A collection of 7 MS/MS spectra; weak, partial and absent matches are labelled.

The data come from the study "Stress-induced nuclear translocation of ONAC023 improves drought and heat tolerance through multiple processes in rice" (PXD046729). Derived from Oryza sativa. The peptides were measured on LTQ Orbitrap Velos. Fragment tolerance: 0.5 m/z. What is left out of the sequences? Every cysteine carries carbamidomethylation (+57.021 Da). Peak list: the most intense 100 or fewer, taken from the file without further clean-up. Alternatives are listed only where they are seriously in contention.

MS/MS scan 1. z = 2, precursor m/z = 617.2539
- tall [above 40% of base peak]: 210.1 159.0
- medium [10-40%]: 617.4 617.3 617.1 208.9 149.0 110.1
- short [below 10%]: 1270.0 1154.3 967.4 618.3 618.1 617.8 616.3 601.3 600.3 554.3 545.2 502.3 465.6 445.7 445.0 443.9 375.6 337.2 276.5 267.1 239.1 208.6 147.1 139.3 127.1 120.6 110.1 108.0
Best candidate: no peptide assigned
Measured neutral mass: 1232.493 Da

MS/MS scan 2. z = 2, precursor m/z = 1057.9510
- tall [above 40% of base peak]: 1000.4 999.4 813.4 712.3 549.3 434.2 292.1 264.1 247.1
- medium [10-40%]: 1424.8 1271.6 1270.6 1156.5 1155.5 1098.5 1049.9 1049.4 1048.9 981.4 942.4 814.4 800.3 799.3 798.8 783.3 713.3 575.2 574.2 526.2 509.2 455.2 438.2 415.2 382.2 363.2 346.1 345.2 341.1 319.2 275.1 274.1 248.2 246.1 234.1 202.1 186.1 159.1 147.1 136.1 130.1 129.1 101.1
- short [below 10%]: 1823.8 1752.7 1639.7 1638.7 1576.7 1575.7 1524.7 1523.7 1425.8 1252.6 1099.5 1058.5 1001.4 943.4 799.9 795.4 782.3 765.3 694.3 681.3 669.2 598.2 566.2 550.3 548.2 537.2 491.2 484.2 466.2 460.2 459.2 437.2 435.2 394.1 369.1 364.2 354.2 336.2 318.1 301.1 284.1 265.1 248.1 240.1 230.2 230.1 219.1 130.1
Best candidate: no reliable match
Measured neutral mass: 2113.887 Da

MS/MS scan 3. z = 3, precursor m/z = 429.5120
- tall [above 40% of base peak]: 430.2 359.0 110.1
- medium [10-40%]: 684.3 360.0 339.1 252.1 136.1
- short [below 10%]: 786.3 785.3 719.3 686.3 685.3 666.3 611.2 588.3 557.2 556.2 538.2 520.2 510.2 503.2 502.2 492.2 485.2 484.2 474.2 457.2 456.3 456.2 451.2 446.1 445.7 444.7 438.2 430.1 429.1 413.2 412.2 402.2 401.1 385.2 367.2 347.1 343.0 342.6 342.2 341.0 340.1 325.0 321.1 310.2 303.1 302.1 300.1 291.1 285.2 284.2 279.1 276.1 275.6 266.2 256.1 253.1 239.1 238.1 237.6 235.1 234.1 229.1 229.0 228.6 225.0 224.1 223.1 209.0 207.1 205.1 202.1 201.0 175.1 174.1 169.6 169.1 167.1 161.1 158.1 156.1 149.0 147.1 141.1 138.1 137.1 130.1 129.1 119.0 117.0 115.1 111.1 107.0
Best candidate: EY[Phospho]ET[Phospho]VTVKR selected as M+2 (0.99)
PTMs: phosphorylation on Y2 and phosphorylation on T4
Monoisotopic mass: 1283.5200 Da
Measured neutral mass: 1285.514 Da (M+2 peak)
Residues whose order the peaks leave open: E1-E3, T4-V5, T6-V7
Assignments: 175.1 y1; 252.1 y4++; 303.1 y2; 484.2 b3-H2O; 485.2 b3-H2O iso1; 502.2 b3; 503.2 b3 iso1; 684.3 b5-H3PO4; 685.3 b5-H3PO4 iso1; 785.3 b6-H3PO4; 786.3 b6-H3PO4 iso1

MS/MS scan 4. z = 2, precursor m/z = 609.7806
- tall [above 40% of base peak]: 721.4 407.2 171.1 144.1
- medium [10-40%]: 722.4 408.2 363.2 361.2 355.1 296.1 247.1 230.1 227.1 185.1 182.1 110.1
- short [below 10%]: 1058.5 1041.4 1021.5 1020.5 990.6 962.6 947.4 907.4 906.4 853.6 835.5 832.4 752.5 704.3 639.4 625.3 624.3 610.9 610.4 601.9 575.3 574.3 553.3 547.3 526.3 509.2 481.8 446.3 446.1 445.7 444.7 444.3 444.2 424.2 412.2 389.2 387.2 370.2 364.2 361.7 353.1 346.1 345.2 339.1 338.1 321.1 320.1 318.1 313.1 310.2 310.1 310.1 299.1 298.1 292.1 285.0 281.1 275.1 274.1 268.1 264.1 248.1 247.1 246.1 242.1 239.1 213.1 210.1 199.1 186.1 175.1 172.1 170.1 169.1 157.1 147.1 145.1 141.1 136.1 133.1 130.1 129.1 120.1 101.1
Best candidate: unidentified
Measured neutral mass: 1217.547 Da

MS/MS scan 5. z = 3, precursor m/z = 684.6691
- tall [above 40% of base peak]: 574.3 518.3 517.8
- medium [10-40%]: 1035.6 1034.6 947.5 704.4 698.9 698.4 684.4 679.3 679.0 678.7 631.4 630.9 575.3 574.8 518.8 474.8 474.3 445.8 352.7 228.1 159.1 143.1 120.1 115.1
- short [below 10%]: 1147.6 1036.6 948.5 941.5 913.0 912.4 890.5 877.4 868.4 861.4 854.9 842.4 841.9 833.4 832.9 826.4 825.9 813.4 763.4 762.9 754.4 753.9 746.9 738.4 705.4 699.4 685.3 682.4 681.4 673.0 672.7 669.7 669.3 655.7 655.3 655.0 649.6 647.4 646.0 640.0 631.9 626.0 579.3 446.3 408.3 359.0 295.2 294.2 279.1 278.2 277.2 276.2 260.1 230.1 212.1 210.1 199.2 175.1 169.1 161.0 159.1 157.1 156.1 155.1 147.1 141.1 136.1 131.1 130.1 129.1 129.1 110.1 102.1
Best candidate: unknown
Measured neutral mass: 2050.985 Da

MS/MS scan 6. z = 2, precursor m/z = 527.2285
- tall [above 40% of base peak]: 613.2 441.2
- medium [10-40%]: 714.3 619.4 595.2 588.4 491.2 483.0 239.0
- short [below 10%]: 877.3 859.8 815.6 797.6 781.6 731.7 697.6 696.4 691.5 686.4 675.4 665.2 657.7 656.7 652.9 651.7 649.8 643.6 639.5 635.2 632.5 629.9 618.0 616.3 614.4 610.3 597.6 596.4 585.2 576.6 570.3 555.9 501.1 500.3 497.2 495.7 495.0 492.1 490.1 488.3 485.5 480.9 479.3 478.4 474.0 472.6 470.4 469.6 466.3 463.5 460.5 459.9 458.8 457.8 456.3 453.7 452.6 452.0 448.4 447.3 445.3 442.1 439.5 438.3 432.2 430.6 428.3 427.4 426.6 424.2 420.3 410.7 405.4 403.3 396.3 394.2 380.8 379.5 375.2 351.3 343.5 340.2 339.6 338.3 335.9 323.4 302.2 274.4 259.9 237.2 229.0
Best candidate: unknown
Measured neutral mass: 1052.442 Da

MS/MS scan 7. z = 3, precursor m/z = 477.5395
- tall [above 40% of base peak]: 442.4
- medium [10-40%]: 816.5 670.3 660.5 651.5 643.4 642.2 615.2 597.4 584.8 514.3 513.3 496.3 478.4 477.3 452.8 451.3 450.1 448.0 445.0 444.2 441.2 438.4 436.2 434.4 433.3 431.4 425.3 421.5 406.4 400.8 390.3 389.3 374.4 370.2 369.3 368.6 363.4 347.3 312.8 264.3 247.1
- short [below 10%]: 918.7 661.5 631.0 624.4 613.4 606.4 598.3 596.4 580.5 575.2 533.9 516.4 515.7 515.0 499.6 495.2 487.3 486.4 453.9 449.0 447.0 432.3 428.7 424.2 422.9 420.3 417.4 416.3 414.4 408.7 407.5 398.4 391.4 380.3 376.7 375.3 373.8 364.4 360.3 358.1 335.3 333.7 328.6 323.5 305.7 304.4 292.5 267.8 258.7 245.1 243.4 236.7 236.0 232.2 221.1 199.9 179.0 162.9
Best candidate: unassigned
Measured neutral mass: 1429.597 Da